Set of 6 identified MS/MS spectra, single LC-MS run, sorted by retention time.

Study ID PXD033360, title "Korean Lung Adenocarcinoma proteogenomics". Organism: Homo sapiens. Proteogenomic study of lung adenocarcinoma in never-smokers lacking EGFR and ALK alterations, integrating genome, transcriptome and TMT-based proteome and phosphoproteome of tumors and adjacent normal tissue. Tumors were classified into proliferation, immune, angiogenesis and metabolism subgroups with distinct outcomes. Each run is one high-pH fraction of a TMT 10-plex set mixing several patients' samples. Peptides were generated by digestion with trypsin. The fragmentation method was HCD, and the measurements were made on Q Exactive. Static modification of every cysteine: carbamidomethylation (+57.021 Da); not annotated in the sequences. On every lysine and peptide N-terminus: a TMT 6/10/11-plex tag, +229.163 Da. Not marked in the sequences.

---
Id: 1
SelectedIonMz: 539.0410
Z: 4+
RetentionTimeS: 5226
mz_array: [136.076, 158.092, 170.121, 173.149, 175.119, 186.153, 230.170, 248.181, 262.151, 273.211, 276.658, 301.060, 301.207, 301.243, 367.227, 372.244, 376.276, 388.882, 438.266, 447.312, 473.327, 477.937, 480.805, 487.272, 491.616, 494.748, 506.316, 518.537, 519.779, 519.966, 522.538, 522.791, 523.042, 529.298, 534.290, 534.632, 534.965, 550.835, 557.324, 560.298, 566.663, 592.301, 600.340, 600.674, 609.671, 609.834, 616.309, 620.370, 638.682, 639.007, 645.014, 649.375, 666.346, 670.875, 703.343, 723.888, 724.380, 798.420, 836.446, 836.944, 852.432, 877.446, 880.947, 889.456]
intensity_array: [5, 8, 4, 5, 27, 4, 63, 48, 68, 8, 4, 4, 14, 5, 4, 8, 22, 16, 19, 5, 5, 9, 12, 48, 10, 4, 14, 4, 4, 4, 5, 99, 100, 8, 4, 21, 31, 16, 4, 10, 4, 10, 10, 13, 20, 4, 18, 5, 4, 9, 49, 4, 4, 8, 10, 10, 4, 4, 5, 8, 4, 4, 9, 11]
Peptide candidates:
* AADESERGM[Oxidation]KVIESR at M+1 - very high
Modifications: oxidation on M9; Bonds covered: 9 of 14; Order not shown by the fragments: E6-R7, G8-M9, K10-E13
Peak assignments:
175.12 y(1)
262.15 y(2)
480.81 y(6)^2+
301.21 b(1)
372.24 b(2)
487.27 b(3)
616.31 b(4)
703.34 b(5)
494.75 b(7)^2+
158.09 y(1)-NH3
273.21 a(1)
522.79 parent-CH4SO^4+
534.29 parent-H2O^4+
230.17 cleaved tag
523.04 parent-CH4SO^4+ M+1

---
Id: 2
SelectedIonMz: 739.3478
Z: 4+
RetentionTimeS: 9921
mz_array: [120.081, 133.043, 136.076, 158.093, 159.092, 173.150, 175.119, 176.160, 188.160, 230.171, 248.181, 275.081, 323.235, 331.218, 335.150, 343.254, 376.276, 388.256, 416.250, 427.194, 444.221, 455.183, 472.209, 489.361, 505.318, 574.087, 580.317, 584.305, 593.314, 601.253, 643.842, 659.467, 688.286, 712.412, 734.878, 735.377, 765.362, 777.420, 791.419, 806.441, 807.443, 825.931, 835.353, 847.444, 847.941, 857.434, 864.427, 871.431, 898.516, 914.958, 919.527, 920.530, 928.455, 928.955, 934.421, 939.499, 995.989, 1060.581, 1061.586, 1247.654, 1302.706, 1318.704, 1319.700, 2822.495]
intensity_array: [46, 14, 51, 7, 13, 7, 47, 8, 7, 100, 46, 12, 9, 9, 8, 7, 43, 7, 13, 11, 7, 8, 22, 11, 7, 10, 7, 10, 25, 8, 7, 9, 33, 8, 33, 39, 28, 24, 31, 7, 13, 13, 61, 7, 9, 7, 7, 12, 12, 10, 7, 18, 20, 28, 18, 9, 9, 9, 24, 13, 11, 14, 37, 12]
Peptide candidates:
* TFDGDVFRFPGLCNYVFSEHCR at M+2 - high
* TFDGDVFRFPGLCN[Deamidated]YVFSEHCR at M+1 - very low
Modifications: only the fixed ones; Bonds covered: 16 of 21; Order not shown by the fragments: F2-D3, G4-D5, F7-R8, F9-G11
Peak assignments (first sequence):
175.12 y(1)
335.15 y(2)
472.21 y(3)
601.25 y(4)
688.29 y(5)
835.35 y(6)
934.42 y(7)
331.22 b(1)
593.31 b(3)
765.36 b(5)
864.43 b(6)
584.31 b(8)^2+
734.88 b(11)^2+
791.42 b(12)^2+
871.43 b(13)^2+
928.46 b(14)^2+
158.09 y(1)-NH3
455.18 y(3)-NH3
275.08 internal CN
120.08 immonium F
133.04 immonium C(cam)
136.08 immonium Y
230.17 cleaved tag
735.38 b(11)^2+ M+1
928.96 b(14)^2+ M+1

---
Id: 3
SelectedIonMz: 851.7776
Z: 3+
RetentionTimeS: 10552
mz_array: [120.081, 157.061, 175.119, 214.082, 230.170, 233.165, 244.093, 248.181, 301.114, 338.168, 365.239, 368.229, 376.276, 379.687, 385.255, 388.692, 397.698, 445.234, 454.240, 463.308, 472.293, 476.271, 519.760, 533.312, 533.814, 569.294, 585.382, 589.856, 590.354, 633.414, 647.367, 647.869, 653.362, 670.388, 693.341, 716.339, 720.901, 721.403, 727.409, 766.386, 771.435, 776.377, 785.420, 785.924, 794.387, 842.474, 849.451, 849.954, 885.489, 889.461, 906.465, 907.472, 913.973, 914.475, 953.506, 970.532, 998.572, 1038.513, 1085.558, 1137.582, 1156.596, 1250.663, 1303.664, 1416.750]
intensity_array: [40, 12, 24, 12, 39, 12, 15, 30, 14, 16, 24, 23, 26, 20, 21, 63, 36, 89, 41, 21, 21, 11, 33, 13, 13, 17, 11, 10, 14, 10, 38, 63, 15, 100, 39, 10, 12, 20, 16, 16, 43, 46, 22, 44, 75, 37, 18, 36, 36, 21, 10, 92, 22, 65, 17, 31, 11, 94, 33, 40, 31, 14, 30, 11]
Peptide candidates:
* GAGS[Formyl]YTIMVLFADQATPTSPIR - high
Modifications: formylation on S4; Bonds covered: 15 of 21; Order not shown by the fragments: G1-Y5, P17-T18, P20-I21
Peak assignments:
175.12 y(1)
385.26 y(3)
472.29 y(4)
670.39 y(6)
771.44 y(7)
842.47 y(8)
970.53 y(9)
1085.56 y(10)
1156.60 y(11)
1303.66 y(12)
1416.75 y(13)
693.34 b(5)
794.39 b(6)
907.47 b(7)
1038.51 b(8)
1137.58 b(9)
1250.66 b(10)
368.23 y(3)-NH3
653.36 y(6)-NH3
953.51 y(9)-NH3
776.38 b(6)-H2O
889.46 b(7)-H2O
244.09 internal DQ
120.08 immonium F
230.17 cleaved tag

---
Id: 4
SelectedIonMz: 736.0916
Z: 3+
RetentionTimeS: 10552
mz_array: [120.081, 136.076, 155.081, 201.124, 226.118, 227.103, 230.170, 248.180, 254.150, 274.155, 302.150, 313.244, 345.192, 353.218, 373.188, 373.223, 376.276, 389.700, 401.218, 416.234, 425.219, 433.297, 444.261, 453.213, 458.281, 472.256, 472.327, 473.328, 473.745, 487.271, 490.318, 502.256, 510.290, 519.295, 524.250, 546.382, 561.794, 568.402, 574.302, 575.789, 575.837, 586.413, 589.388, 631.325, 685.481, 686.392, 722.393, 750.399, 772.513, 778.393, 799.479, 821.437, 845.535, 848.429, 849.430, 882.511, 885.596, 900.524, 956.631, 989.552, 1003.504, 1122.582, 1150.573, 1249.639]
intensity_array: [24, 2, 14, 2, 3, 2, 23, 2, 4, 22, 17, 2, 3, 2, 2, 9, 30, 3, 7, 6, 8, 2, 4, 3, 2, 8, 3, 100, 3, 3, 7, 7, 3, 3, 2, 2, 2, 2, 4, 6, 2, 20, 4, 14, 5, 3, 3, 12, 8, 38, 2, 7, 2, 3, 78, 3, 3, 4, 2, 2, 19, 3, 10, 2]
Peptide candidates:
* ADASGFAPGFVALSVLPK at M+1 - very high
Modifications: only the fixed ones; Bonds covered: 15 of 17; Order not shown by the fragments: A1-D2, P8-G9
Peak assignments:
376.28 y(1)
473.33 y(2)
586.41 y(3)
685.48 y(4)
772.51 y(5)
885.60 y(6)
956.63 y(7)
416.23 b(2)
487.27 b(3)
574.30 b(4)
631.33 b(5)
778.39 b(6)
849.43 b(7)
1003.50 b(9)
1150.57 b(10)
1249.64 b(11)
568.40 y(3)-H2O
750.40 a(6)
821.44 a(7)
1122.58 a(10)
155.08 internal PG
201.12 internal LS
226.12 internal APG
302.15 internal PGF
373.19 internal GFAP
401.22 internal PGFV
472.26 internal PGFVA
120.08 immonium F
230.17 cleaved tag

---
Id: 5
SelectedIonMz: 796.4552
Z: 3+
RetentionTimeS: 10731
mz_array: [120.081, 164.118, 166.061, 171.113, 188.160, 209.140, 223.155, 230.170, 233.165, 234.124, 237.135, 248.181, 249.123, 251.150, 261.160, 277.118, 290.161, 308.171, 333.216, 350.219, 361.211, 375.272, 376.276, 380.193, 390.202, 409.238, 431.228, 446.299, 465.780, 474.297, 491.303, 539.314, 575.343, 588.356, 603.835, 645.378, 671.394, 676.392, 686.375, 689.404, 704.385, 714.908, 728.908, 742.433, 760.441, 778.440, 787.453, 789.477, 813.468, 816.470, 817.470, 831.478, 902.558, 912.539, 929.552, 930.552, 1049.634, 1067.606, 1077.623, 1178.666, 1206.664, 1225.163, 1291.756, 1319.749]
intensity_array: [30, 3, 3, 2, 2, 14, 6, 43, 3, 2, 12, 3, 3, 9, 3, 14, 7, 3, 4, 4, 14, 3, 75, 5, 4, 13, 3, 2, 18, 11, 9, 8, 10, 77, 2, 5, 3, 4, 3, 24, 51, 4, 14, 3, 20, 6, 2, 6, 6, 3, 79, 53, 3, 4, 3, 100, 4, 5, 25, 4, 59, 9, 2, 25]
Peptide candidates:
* MLTELLFELHVAATPDK at M+1 - very high
Modifications: only the fixed ones; Bonds covered: 16 of 16; Order not shown by the fragments: none
Peak assignments:
376.28 y(1)
491.30 y(2)
588.36 y(3)
689.40 y(4)
760.44 y(5)
831.48 y(6)
465.78 y(7)^2+
1067.61 y(8)
361.21 b(1)
474.30 b(2)
575.34 b(3)
704.39 b(4)
817.47 b(5)
930.55 b(6)
1077.62 b(7)
1206.66 b(8)
1319.75 b(9)
728.91 b(10)^2+
778.44 b(11)^2+
671.39 y(4)-H2O
742.43 y(5)-H2O
813.47 y(6)-H2O
686.38 b(4)-H2O
912.54 b(6)-H2O
333.22 a(1)
446.30 a(2)
676.39 a(4)
789.48 a(5)
902.56 a(6)
1049.63 a(7)
1178.67 a(8)
1291.76 a(9)
171.11 internal VA
209.14 internal HV-CO
223.16 internal LH-CO
233.17 internal LF-CO
237.14 internal HV
249.12 internal FE-CO
251.15 internal LH
261.16 internal LF
277.12 internal FE
308.17 internal HVA
350.22 internal LHV
380.19 internal ELH
390.20 internal LFE
120.08 immonium F
230.17 cleaved tag

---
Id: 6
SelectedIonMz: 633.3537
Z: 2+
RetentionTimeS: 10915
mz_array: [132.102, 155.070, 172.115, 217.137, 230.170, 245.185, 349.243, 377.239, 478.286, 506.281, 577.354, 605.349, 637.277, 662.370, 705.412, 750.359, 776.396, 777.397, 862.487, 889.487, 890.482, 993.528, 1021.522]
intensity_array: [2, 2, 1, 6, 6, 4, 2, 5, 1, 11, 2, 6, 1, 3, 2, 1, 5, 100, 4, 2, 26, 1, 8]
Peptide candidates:
* FEVGDIMLI - very high
Modifications: only the fixed ones; Bonds covered: 8 of 8; Order not shown by the fragments: none
Peak assignments:
132.10 y(1)
245.19 y(2)
377.24 b(1)
506.28 b(2)
605.35 b(3)
662.37 b(4)
777.40 b(5)
890.48 b(6)
1021.52 b(7)
349.24 a(1)
478.29 a(2)
577.35 a(3)
862.49 a(6)
993.53 a(7)
230.17 cleaved tag